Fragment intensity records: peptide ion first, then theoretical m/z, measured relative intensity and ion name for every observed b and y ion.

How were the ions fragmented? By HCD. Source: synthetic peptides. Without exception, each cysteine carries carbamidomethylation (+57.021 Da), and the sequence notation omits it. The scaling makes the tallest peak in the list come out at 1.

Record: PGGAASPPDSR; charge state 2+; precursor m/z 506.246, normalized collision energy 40
	155.081=0.26 [b2]
	175.119=0.09 [y1]
	212.103=0.49 [b3]
	262.151=1.00 [y2]
	283.140=0.30 [b4]
	286.145=0.05 [y5^2+]
	354.177=0.08 [b5]
	377.178=0.05 [y3]
	441.209=0.03 [b6]
	474.231=0.08 [y4]
	571.283=0.41 [y5]
	658.315=0.29 [y6]
	729.353=0.24 [y7]
	800.390=0.07 [y8]
	857.411=0.19 [y9]
	914.433=0.51 [y10]

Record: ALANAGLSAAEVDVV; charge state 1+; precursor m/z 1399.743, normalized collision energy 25
	370.208=0.07 [b4]
	441.246=0.16 [b5]
	498.267=0.13 [b6]
	611.351=0.36 [b7]
	698.383=0.31 [b8]
	769.420=0.48 [b9]
	789.399=0.09 [y8]
	840.457=0.63 [b10]
	959.504=0.12 [y10]
	969.500=1.00 [b11]
	1030.542=0.09 [y11]
	1068.568=0.93 [b12]
	1144.584=0.11 [y12]
	1183.595=0.92 [b13]
	1282.664=0.71 [b14]

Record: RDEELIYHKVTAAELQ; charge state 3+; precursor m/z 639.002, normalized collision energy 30
	147.076=1.00 [y1]
	260.160=0.32 [y2]
	272.135=0.03 [b2]
	401.178=0.02 [b3]
	528.759=0.03 [b8^2+]
	530.221=0.05 [b4]
	592.807=0.10 [b9^2+]
	642.341=0.09 [b10^2+]
	643.305=0.09 [b5]
	692.865=0.05 [b11^2+]
	728.383=0.11 [b12^2+]
	756.389=0.16 [b6]
	763.902=0.17 [b13^2+]
	828.423=0.55 [b14^2+]
	884.965=0.24 [b15^2+]
	919.452=0.09 [b7]
	1056.511=0.09 [b8]

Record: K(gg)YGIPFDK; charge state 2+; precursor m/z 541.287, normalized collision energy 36
	147.113=0.12 [y1]
	262.140=0.30 [y2]
	406.208=0.06 [b2]
	409.208=0.12 [y3]
	420.219=0.02 [y7^2+]
	463.230=0.08 [b3]
	506.261=1.00 [y4]
	576.314=0.11 [b4]
	619.345=0.03 [y5]
	676.366=0.24 [y6]
	839.430=0.14 [y7]

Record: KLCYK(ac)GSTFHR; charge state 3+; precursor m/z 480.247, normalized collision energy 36
	156.593=0.07 [y2^2+]
	175.119=0.55 [y1]
	230.127=0.10 [y3^2+]
	242.186=0.05 [b2]
	280.651=0.03 [y4^2+]
	312.178=0.43 [y2]
	402.217=0.15 [b3]
	437.730=0.06 [y7^2+]
	459.246=0.45 [y3]
	560.294=0.37 [y4]
	565.280=0.18 [b4]
	599.277=0.02 [y9^2+]
	647.326=0.27 [y5]
	704.347=1.00 [y6]
	735.386=0.02 [b5]
	792.407=0.06 [b6]
	874.453=0.22 [y7]
	1037.516=0.08 [y8]

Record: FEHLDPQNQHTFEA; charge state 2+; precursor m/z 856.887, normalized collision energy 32
	219.098=0.04 [y2]
	277.118=0.09 [b2]
	414.177=1.00 [b3]
	491.225=0.03 [b8^2+]
	527.261=0.23 [b4]
	536.246=0.09 [y9^2+]
	555.254=0.02 [b9^2+]
	604.273=0.18 [y5]
	623.784=0.08 [b10^2+]
	642.288=0.60 [b5]
	674.307=0.18 [b11^2+]
	718.831=0.09 [y12^2+]
	732.331=0.02 [y6]
	739.341=0.07 [b6]
	747.842=0.03 [b12^2+]
	812.363=0.07 [b13^2+]
	846.374=0.05 [y7]
	867.400=0.06 [b7]
	974.433=0.02 [y8]
	981.442=0.03 [b8]
	1071.485=0.40 [y9]
	1109.501=0.10 [b9]
	1186.512=0.08 [y10]
	1246.560=0.03 [b10]
	1299.596=0.05 [y11]

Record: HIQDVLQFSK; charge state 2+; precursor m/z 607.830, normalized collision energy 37
	147.113=0.36 [y1]
	234.145=0.64 [y2]
	251.150=1.00 [b2]
	297.156=0.06 [b5^2+]
	353.698=0.07 [b6^2+]
	379.209=0.10 [b3]
	381.213=0.52 [y3]
	491.261=0.15 [b8^2+]
	494.236=0.42 [b4]
	509.272=0.22 [y4]
	593.304=0.70 [b5]
	622.356=0.19 [y5]
	706.388=0.40 [b6]
	721.424=0.12 [y6]
	834.447=0.20 [b7]
	836.451=0.11 [y7]
	964.510=0.23 [y8]
	981.515=0.03 [b8]
	1077.594=0.10 [y9]

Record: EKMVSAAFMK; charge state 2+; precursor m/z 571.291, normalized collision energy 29
	147.113=0.21 [y1]
	258.145=0.13 [b2]
	278.153=0.21 [y2]
	389.185=0.28 [b3]
	425.222=0.21 [y3]
	488.254=0.07 [b4]
	496.259=0.14 [y4]
	506.770=0.14 [y9^2+]
	567.296=0.16 [y5]
	654.328=0.90 [y6]
	753.396=0.67 [y7]
	864.428=0.03 [b8]
	884.437=1.00 [y8]

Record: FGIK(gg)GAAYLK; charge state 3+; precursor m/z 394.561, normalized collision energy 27
	147.113=0.51 [y1]
	205.097=0.34 [b2]
	212.134=0.05 [y3^2+]
	247.652=0.10 [y4^2+]
	260.197=0.57 [y2]
	280.663=0.15 [b4^2+]
	283.171=0.04 [y5^2+]
	311.682=0.01 [y6^2+]
	318.181=0.11 [b3]
	344.692=0.01 [b6^2+]
	423.260=0.60 [y3]
	432.751=0.40 [y7^2+]
	489.293=0.39 [y8^2+]
	494.297=0.91 [y4]
	517.803=0.12 [y9^2+]
	560.319=0.06 [b4]
	565.334=0.21 [y5]
	617.341=0.04 [b5]
	622.356=1.00 [y6]
	688.378=0.06 [b6]
	759.415=0.04 [b7]
	864.494=0.13 [y7]
	922.478=0.02 [b8]

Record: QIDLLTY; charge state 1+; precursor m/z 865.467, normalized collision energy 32
	242.150=0.54 [b2]
	283.129=0.24 [y2]
	357.177=1.00 [b3]
	470.261=0.60 [b4]
	583.345=0.10 [b5]

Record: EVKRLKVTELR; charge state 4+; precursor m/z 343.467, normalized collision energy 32
	175.119=0.73 [y1]
	209.126=0.01 [y3^2+]
	257.161=0.02 [b4^2+]
	288.203=1.00 [y2]
	338.885=0.02 [y8^3+]
	357.213=0.02 [b3]
	381.584=0.02 [y9^3+]
	417.246=0.44 [y3]
	513.314=0.01 [b4]
	518.293=0.33 [y4]
	571.872=0.04 [y9^2+]
	617.362=0.06 [y5]
	754.493=0.01 [b6]

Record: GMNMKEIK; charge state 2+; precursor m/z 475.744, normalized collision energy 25
	147.113=0.42 [y1]
	189.069=0.21 [b2]
	260.197=0.87 [y2]
	303.112=0.22 [b3]
	381.713=0.54 [y6^2+]
	389.239=0.10 [y3]
	434.153=0.09 [b4]
	447.233=0.22 [y7^2+]
	517.334=0.21 [y4]
	562.248=0.11 [b5]
	648.375=0.31 [y5]
	691.290=0.79 [b6]
	762.418=1.00 [y6]

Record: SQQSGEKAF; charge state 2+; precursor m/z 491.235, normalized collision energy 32
	166.086=0.39 [y1]
	216.098=1.00 [b2]
	237.123=0.13 [y2]
	344.156=0.10 [b3]
	365.218=0.30 [y3]
	551.282=0.16 [y5]
	638.314=0.51 [y6]
	766.373=0.25 [y7]

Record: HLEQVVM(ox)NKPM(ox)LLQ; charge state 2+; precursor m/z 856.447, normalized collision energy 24
	251.150=0.84 [b2]
	380.193=0.22 [b3]
	508.251=0.25 [b4]
	607.320=0.53 [b5]
	617.333=0.41 [y5]
	670.328=0.09 [b11^2+]
	706.388=0.53 [b6]
	726.871=0.28 [b12^2+]
	745.428=0.09 [y6]
	783.413=1.00 [b13^2+]
	853.424=0.22 [b7]
	859.471=0.09 [y7]
	967.467=0.16 [b8]
	1006.506=0.16 [y8]
	1095.562=0.28 [b9]
	1105.574=0.22 [y9]
	1204.643=0.06 [y10]
	1332.701=0.09 [y11]
	1461.744=0.31 [y12]
	1574.828=0.03 [y13]